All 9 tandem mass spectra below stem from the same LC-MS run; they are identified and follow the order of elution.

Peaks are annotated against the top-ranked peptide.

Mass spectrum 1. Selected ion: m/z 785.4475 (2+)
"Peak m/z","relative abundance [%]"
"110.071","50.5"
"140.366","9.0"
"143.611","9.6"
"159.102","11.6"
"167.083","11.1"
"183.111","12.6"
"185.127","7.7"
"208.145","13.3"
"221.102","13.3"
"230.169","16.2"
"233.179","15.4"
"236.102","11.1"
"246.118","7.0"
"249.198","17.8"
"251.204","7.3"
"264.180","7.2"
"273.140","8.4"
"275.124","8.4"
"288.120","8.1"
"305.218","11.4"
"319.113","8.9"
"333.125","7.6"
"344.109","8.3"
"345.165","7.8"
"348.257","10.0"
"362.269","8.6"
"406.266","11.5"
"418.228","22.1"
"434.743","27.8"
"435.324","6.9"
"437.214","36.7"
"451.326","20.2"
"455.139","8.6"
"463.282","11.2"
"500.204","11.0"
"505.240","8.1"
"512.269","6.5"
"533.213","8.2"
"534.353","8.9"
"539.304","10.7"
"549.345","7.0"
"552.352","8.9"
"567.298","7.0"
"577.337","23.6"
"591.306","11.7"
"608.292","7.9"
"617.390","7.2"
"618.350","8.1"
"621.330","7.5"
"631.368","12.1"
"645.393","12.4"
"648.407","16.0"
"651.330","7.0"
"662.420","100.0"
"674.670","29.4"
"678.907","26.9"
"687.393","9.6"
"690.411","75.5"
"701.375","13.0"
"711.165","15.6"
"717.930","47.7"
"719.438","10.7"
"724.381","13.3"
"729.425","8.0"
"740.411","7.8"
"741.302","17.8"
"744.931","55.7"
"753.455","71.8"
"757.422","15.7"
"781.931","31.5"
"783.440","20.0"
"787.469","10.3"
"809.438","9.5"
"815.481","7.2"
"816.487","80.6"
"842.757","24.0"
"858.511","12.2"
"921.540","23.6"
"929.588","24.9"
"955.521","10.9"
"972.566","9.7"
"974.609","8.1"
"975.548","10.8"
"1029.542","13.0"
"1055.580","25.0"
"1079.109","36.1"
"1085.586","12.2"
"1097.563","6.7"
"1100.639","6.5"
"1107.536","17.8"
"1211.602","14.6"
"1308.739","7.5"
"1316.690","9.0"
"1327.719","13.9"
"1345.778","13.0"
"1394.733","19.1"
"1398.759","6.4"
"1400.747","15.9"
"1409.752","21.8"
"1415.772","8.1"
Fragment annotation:
662.420  a4
690.411  b4
753.455  prec-CH4SO++
929.588  y6-CH4SO
577.337  b3
451.326  y1
783.440  y4
648.407  y3-CH4SO
858.511  b6
406.266  b1
305.218  cleaved tag
463.282  b2
955.521  b7-NH3
719.438  y4-CH4SO
787.469  b5
972.566  b7
549.345  a3
Rank 1: [TMTpro]-TGNLPANM[Oxidation]K[TMTpro], strong
Modifications: a TMTpro tag on the N-terminus, oxidation on M8 and a TMTpro tag on K9; Bond coverage: 8 of 8; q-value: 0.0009; Measured neutral mass: 1568.880 Da

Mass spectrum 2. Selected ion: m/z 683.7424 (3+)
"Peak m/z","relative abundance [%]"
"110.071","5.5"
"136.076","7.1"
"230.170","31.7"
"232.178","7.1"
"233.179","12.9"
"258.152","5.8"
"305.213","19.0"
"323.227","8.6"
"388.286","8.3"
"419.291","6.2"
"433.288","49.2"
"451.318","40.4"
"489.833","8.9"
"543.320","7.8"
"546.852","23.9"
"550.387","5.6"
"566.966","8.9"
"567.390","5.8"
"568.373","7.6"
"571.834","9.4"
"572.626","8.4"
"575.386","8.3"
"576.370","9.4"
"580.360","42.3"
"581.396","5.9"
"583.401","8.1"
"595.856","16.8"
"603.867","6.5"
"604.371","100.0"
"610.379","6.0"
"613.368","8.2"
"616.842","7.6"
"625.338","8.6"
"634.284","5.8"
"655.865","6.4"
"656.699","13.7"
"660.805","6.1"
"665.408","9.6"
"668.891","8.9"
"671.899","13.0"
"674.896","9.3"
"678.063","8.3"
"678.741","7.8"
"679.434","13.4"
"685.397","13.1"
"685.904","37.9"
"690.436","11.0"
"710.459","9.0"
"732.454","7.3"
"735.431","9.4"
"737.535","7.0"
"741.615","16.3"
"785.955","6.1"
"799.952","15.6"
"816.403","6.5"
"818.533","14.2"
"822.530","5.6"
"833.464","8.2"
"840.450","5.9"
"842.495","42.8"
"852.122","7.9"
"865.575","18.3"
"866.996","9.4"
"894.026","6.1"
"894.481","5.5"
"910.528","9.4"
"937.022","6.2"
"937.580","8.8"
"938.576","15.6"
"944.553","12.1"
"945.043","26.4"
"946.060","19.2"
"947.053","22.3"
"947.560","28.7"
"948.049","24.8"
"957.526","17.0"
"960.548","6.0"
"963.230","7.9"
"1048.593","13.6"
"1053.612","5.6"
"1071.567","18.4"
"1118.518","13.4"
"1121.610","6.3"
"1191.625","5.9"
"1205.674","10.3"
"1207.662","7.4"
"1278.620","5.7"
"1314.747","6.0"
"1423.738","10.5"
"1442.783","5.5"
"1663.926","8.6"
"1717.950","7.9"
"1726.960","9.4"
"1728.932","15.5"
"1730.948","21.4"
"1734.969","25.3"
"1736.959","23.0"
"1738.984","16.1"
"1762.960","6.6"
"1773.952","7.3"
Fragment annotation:
604.371  b5++
433.288  b2++
842.495  y4
580.360  y2
451.318  y1
685.904  b6++
546.852  b4++
305.213  cleaved tag
1071.567  y6
865.575  b2
957.526  y5
595.856  b5-NH3++
799.952  b8++
679.434  y3
735.431  b7++
489.833  b3++
678.063  prec-NH3+++
136.076  imm Y
Rank 1: [TMTpro]-K[TMTpro]QINDYVEK[TMTpro], very strong
Modifications: a TMTpro tag on the N-terminus, a TMTpro tag on K1 and a TMTpro tag on K9; Bond coverage: 7 of 8; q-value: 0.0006; Protein: Alpha-1-antitrypsin (SERPINA1, P01009); Protein's organism: Homo sapiens; Measured neutral mass: 2048.205 Da

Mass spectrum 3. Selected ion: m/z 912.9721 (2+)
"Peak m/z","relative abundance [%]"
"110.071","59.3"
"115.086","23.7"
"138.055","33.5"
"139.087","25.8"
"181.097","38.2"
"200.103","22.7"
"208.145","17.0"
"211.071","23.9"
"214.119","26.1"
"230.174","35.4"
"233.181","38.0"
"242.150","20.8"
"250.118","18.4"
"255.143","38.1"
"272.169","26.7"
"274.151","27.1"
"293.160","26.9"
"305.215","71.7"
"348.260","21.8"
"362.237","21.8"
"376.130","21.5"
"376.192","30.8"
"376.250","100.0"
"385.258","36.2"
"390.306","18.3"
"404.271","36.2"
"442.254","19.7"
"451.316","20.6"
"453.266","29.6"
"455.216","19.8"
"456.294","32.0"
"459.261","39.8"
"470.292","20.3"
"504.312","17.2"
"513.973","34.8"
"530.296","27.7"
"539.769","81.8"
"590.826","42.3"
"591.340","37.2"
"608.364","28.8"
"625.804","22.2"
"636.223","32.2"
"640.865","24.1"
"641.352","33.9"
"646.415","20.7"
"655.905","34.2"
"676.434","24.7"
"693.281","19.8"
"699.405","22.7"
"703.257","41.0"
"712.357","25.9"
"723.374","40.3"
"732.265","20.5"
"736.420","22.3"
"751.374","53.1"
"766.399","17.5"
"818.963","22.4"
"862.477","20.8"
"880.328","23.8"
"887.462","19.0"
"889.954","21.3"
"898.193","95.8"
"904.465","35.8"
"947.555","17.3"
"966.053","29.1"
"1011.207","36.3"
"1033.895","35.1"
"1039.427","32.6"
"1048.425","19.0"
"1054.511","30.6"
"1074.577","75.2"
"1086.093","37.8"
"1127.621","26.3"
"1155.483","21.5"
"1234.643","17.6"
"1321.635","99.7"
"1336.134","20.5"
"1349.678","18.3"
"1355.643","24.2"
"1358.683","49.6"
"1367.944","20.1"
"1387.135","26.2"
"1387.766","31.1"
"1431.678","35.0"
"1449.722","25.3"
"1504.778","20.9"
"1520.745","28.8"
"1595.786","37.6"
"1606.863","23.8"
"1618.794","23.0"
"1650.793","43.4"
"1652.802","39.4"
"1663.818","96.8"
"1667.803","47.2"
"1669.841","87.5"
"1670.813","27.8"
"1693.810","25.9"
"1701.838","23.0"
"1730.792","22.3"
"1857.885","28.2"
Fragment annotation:
376.250  b1
1321.635  y11
1074.577  y9
305.215  cleaved tag
751.374  b4
723.374  a4
255.143  y2-NH3
591.340  b3
385.258  y3
904.465  prec-NH3++
1431.678  y12-H2O
456.294  y4
272.169  y2
1449.722  y12
348.260  a1
504.312  b2
Rank 1: [TMTpro]-AQSC[Carbamidomethyl]PTFLC[Carbamidomethyl]ALPR, very strong
Modifications: a TMTpro tag on the N-terminus, carbamidomethylation on C4 and carbamidomethylation on C9; Bond coverage: 7 of 12; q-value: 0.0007; Protein: ATP synthase mitochondrial F1 complex assembly factor 1 (ATPAF1, Q5TC12); Protein's organism: Homo sapiens; Measured neutral mass: 1823.930 Da

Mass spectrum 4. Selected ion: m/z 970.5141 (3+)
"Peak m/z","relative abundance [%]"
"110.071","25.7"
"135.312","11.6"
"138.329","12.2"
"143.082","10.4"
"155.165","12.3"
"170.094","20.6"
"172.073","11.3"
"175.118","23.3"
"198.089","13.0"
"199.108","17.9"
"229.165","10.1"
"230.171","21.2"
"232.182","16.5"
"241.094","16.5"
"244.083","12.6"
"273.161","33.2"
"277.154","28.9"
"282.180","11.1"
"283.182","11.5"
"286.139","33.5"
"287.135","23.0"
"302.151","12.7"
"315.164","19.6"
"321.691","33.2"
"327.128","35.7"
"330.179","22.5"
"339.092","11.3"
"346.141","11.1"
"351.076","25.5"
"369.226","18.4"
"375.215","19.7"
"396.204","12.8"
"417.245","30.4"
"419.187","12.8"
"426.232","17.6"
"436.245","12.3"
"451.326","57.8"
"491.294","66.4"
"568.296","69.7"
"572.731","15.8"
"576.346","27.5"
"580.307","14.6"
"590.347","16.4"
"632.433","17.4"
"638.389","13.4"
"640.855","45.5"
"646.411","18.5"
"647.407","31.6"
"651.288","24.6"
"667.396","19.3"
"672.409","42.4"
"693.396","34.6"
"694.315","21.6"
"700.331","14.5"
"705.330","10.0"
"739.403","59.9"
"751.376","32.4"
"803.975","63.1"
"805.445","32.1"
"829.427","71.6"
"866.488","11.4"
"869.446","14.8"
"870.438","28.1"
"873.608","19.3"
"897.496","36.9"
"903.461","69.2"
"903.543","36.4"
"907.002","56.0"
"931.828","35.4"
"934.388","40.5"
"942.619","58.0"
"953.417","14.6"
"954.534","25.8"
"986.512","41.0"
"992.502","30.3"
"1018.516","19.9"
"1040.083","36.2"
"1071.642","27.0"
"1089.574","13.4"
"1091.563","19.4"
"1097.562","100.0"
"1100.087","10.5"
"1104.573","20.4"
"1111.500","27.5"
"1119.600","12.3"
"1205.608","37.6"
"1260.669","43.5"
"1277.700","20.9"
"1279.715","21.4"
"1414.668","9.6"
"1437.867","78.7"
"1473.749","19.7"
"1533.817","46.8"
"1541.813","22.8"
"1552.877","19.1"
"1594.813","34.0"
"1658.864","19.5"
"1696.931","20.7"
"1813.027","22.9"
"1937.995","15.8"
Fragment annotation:
1097.562  b7
1437.867  y9
907.002  y12++
693.396  y5
417.245  y3
175.118  y1
287.135  y2-NH3
1552.877  y10
869.446  b5
580.307  y4
1100.087  b14-H2O++
Rank 1: [TMTpro]-SFSWGIDPYDK[TMTpro]PNTIYIER, strong
Modifications: a TMTpro tag on the N-terminus and a TMTpro tag on K11; Bond coverage: 8 of 18; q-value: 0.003; Protein: Sortilin-related receptor (SORL1, Q92673); Protein's organism: Homo sapiens; Measured neutral mass: 2908.520 Da

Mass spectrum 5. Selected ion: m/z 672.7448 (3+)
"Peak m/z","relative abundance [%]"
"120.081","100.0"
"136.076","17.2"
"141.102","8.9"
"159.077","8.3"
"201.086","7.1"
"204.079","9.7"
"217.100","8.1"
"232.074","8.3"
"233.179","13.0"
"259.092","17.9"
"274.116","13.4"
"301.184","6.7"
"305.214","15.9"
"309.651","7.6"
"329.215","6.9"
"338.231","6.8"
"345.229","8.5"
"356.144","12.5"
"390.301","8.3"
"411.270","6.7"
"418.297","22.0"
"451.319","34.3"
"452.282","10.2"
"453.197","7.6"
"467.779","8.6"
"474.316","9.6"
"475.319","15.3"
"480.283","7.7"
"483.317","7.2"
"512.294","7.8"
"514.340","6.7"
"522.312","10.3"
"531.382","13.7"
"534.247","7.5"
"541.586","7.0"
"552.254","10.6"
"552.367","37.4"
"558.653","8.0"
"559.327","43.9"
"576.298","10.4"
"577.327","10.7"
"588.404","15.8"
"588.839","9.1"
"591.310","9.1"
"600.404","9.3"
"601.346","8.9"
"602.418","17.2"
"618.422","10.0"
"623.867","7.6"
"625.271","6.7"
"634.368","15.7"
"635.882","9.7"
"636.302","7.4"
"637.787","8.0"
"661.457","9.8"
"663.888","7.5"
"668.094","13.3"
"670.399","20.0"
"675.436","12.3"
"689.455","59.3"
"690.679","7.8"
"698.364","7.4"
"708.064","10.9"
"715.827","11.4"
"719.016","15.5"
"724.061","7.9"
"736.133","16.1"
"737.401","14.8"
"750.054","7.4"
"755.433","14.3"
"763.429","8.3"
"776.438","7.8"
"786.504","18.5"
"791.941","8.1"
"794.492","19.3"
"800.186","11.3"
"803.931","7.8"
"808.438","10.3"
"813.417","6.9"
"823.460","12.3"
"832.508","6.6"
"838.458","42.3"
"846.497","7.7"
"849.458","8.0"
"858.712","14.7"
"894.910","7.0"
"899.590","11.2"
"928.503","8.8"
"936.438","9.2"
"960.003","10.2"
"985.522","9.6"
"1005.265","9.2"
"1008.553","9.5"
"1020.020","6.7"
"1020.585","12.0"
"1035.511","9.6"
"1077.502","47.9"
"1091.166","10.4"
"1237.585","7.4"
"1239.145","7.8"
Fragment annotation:
689.455  b4
559.327  y7++
552.367  y2
451.319  y1
418.297  b1
794.492  y4
786.504  b5
305.214  cleaved tag
531.382  b2
356.144  internal PEE
1020.585  y6
899.590  b6
618.422  b3
661.457  a4
600.404  b3-H2O
390.301  a1
453.197  internal PPEE
Rank 1: [TMTpro]-IISAPLPPEELTK[TMTpro], very strong
Modifications: a TMTpro tag on the N-terminus and a TMTpro tag on K13; Bond coverage: 10 of 12; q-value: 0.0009; Protein: Phosphorylase b kinase regulatory subunit alpha, liver isoform (PHKA2, P46019); Protein's organism: Homo sapiens; Measured neutral mass: 2015.213 Da

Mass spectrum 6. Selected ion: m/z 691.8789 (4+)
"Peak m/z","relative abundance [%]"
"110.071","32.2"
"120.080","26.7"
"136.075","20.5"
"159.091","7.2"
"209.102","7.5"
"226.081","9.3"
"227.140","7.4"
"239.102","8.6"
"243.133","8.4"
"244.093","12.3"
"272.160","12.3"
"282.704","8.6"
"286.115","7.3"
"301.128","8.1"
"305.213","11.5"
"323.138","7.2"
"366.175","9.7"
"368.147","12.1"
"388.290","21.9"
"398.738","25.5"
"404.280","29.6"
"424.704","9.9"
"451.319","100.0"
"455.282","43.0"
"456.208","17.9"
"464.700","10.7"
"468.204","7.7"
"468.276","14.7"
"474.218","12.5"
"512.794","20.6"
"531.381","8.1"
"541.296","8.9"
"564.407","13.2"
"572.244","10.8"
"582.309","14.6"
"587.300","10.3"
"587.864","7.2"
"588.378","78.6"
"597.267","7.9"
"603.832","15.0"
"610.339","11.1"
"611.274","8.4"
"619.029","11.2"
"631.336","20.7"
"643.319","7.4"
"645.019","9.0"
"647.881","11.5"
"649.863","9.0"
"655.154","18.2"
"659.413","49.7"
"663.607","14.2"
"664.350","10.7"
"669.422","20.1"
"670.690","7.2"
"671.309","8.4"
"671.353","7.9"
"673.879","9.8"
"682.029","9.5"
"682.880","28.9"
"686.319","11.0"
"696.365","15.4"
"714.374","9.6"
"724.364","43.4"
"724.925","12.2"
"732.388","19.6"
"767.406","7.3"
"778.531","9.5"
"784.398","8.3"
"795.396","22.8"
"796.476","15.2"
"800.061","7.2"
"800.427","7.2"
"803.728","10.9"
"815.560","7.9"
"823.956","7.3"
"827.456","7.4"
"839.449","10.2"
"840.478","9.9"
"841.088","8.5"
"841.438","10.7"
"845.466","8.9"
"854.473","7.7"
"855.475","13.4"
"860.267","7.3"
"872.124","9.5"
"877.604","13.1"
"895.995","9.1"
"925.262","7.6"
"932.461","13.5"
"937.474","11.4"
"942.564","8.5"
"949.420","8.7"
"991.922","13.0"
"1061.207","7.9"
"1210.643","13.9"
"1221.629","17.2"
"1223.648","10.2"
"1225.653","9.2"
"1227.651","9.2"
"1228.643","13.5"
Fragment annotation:
451.319  y1
110.071  imm H
631.336  b2
136.075  imm Y
732.388  b3
468.276  b1
564.407  y2
877.604  y5
724.925  y10++
305.213  cleaved tag
572.244  internal PSSHY
714.374  b3-H2O
778.531  y4
895.995  y13++
845.466  b4
282.704  y2++
671.309  internal PSSHYV
827.456  b4-H2O
Rank 1: [TMTpro]-YYTIENLDPSSHYVITLK[TMTpro], very strong
Modifications: a TMTpro tag on the N-terminus and a TMTpro tag on K18; Bond coverage: 10 of 17; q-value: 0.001; Protein: Neogenin (NEO1, Q92859); Protein's organism: Homo sapiens; Measured neutral mass: 2763.486 Da

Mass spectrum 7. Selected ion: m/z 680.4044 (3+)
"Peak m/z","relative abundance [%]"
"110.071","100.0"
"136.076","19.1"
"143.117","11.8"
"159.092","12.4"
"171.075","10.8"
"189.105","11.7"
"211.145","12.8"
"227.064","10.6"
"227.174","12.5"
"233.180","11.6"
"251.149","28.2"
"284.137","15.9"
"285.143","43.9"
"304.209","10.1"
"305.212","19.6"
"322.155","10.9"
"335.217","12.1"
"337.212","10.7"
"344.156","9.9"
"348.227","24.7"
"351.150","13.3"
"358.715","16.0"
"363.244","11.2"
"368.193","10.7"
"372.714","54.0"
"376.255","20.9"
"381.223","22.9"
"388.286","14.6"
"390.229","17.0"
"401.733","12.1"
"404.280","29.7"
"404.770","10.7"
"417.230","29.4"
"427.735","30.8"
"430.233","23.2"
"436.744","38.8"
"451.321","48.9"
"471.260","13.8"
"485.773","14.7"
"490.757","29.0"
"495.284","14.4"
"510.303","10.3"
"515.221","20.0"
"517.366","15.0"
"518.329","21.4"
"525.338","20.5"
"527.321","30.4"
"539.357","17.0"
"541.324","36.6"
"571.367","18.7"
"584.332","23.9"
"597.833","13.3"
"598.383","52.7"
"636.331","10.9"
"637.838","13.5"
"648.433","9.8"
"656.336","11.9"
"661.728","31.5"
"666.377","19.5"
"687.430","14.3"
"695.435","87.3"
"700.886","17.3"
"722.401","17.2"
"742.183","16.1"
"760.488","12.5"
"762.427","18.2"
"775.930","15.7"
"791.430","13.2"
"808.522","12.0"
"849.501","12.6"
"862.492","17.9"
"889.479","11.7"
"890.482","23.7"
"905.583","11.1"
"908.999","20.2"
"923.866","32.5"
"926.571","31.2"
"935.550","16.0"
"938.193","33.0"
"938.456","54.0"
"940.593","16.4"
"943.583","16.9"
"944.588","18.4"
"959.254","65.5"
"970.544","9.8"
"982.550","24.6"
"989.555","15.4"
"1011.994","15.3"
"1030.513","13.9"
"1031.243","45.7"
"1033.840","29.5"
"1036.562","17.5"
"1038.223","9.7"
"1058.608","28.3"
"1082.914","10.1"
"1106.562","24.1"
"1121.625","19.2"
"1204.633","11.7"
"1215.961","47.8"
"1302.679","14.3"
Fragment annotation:
695.435  y3
598.383  y2
451.321  y1
404.280  b1
348.227  y3++
890.482  b6
305.212  cleaved tag
762.427  b5
862.492  a6
989.555  b7
808.522  y4
404.770  y4++
Rank 1: [TMTpro]-VAEGTQVLELPFK[TMTpro], strong
Modifications: a TMTpro tag on the N-terminus and a TMTpro tag on K13; Bond coverage: 8 of 12; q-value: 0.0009; Protein: Antithrombin-III (SERPINC1, P01008); Protein's organism: Homo sapiens; Measured neutral mass: 2038.191 Da

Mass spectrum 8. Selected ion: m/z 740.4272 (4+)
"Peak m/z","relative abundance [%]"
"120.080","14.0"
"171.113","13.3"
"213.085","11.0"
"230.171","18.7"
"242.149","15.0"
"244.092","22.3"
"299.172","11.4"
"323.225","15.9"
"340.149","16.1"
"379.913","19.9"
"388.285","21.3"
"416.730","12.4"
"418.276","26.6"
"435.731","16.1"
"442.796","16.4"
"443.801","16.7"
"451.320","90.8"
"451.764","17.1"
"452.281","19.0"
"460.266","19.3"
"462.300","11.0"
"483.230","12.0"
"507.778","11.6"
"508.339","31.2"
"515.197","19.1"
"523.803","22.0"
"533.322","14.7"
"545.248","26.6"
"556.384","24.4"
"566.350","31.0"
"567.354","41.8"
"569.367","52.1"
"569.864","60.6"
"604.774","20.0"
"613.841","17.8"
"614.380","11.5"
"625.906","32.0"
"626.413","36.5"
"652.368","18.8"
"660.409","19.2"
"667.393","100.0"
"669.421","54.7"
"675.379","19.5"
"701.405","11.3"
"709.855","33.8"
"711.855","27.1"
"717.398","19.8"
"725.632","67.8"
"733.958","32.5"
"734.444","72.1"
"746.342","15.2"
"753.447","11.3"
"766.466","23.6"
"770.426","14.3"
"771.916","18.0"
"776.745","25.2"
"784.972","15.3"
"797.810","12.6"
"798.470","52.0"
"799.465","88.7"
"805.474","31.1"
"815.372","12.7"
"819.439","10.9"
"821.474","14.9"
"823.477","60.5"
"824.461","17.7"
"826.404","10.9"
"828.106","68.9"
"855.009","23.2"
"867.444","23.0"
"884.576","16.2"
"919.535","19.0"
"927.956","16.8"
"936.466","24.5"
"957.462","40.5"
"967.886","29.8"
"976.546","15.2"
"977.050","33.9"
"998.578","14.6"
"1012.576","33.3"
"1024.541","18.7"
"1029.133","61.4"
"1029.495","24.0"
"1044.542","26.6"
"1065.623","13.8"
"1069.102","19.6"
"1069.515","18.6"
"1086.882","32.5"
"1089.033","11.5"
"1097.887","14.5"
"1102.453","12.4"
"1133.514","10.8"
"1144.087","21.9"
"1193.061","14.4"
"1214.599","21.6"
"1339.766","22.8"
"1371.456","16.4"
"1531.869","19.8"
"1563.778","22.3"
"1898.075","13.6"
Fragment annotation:
667.393  y3
451.320  y1
569.864  b5++ iso1
823.477  y5
669.421  b7++
569.367  b5++
798.470  b9++
626.413  b6++ iso1
977.050  b12++ iso1
733.958  b8++
625.906  b6++
805.474  y5-H2O
566.350  y2
766.466  y4
855.009  b10++
460.266  y6-NH3++
660.409  b7-H2O++
452.281  b1
919.535  y6-NH3
442.796  b2++
884.576  b2
976.546  b12++
242.149  internal ALG
120.080  imm F
Rank 1: [TMTpro]-FK[TMTpro]PGVISEELQDALGVTDK[TMTpro], very strong
Modifications: a TMTpro tag on the N-terminus, a TMTpro tag on K2 and a TMTpro tag on K19; Bond coverage: 14 of 18; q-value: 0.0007; Protein: Zinc finger CCHC domain-containing protein 8 (ZCCHC8, Q6NZY4); Protein's organism: Homo sapiens; Measured neutral mass: 2957.680 Da

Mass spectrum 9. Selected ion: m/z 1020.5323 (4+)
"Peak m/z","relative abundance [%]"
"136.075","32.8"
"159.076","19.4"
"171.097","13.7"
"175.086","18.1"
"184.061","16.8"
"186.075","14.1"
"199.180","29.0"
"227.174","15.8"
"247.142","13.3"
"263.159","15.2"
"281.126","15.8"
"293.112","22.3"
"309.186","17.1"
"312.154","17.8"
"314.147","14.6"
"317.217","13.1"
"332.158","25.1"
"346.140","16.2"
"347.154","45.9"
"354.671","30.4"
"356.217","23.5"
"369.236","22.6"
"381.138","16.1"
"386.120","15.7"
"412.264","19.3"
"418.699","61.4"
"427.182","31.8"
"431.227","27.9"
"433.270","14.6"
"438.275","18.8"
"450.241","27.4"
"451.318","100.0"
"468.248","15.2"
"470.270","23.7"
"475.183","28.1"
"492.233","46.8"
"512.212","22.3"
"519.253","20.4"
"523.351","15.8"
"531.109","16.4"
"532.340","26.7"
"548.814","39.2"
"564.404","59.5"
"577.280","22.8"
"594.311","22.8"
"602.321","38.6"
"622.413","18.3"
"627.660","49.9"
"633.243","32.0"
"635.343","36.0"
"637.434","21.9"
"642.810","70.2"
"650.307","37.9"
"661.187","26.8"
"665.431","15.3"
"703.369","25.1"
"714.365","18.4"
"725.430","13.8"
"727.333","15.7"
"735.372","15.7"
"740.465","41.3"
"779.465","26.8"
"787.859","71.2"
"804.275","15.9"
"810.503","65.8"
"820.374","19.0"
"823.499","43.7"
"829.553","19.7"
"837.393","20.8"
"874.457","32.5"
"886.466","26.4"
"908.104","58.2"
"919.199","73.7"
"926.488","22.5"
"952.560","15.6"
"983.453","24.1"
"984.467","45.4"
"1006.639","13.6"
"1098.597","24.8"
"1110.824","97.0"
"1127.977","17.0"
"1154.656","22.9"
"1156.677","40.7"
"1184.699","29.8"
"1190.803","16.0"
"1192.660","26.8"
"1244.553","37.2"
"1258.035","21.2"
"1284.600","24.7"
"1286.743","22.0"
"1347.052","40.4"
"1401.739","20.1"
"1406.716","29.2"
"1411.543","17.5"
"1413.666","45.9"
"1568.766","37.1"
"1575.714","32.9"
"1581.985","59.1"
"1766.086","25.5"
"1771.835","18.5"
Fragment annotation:
451.318  y1
564.404  y2
823.499  y4
635.343  y8++
136.075  imm Y
1098.597  y16++
983.453  b5
1154.656  y7
433.270  b1
Rank 1: [TMTpro]-QC[Carbamidomethyl]DQFVAEYEPVLIEILVEVMDPSFVC[Carbamidomethyl]LK[TMTpro], strong
Modifications: a TMTpro tag on the N-terminus, carbamidomethylation on C2, carbamidomethylation on C27 and a TMTpro tag on K29; Bond coverage: 8 of 28; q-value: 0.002; Protein: Prosaposin (PSAP, P07602); Protein's organism: Homo sapiens; Measured neutral mass: 4078.100 Da

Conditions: The origin of the sample is Homo sapiens. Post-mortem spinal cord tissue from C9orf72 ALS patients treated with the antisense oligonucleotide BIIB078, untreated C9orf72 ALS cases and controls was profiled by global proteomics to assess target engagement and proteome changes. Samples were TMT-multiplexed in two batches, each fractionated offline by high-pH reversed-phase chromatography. Recorded for this sample: run type: fraction series; material: spinal cord tissue; extract: high-pH reversed-phase peptide fraction; fraction: 06. Peptides were generated by digestion with trypsin. Instrument: Orbitrap Astral, HCD.